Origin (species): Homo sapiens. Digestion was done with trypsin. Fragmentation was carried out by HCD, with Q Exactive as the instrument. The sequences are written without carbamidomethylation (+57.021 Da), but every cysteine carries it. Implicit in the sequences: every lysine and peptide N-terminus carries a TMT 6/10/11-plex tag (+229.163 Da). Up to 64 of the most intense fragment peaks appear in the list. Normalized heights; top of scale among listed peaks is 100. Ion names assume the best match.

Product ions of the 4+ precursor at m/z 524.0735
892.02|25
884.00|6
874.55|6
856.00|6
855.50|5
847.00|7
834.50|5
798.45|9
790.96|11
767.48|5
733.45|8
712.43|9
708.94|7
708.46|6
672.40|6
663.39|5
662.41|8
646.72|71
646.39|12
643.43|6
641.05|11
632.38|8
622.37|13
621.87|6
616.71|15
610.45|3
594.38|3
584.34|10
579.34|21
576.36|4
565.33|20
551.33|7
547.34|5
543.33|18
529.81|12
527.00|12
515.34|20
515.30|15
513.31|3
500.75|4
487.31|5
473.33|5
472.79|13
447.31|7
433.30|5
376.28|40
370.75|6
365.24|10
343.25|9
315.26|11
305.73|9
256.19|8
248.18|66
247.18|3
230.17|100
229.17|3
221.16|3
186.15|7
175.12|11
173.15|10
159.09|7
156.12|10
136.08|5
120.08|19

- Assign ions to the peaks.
  - y1, 376.28
- y10+++, 527.00
- y12+++, 584.34
- b1, 343.25
- b3, 515.30
- b6++, 529.81
- b7++, 565.33
- b8++, 621.87
- b9++, 672.40
- y3-NH3, 662.41
- y4-NH3, 733.45
- y5-NH3, 834.50
- b9-H2O++, 663.39
- a1, 315.26
- a3, 487.31
- imm(F), 120.08
- intact tag, 230.17

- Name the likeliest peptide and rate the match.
  IGDKEGALTAFRK
Certainty: confident

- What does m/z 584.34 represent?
  At m/z 584.34 the ion is y12+++, which denotes the last 12 residues (GDKEGALTAFRK), charge 3+.

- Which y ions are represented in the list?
  y1, y10 and y12.

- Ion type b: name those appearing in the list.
  b1, b3, b6, b7, b8 and b9.

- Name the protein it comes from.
  26S proteasome non-ATPase regulatory subunit 6 (PSMD6, Q15008), residues 114 to 126.